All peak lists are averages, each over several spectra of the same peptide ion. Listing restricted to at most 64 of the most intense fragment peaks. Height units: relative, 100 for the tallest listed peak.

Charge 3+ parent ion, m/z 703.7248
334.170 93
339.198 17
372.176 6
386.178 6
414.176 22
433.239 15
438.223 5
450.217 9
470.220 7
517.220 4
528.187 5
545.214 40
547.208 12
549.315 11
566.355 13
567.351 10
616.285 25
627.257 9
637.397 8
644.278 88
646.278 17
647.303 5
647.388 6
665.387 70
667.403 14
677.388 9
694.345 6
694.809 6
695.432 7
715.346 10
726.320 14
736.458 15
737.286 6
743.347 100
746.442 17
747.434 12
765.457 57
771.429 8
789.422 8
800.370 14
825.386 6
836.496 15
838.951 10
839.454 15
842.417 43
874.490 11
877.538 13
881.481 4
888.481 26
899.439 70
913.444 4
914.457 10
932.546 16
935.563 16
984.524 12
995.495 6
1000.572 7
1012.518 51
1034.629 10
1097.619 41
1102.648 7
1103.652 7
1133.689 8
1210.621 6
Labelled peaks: 334.170 = y3, 339.198 = int PLQ, 386.178 = a4, 414.176 = b4, 433.239 = y4, 517.220 = a5, 528.187 = b5-NH3, 545.214 = b5, 549.315 = y10++, 616.285 = a6, 627.257 = b6-NH3, 644.278 = b6, 665.387 = int PTKPLQ, 715.346 = a7, 726.320 = b7-NH3, 743.347 = b7, 771.429 = y7, 825.386 = b8-NH3, 838.951 = b16++, 839.454 = b16++ isotope, 842.417 = b8, 888.481 = b17++, 899.439 = b9, 984.524 = a10, 995.495 = b10-NH3, 1000.572 = y9, 1012.518 = b10, 1097.619 = y10, 1210.621 = b12
Suggested sequence: PMGQMVVVGLPTKPLQVPAF
Conf.: confident, 99%
Not ruled out: none found
Modifications: none
Calculated monoisotopic mass: 2108.1526 Da

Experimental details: Sample from Zea mays. The experiment used CID for fragmentation.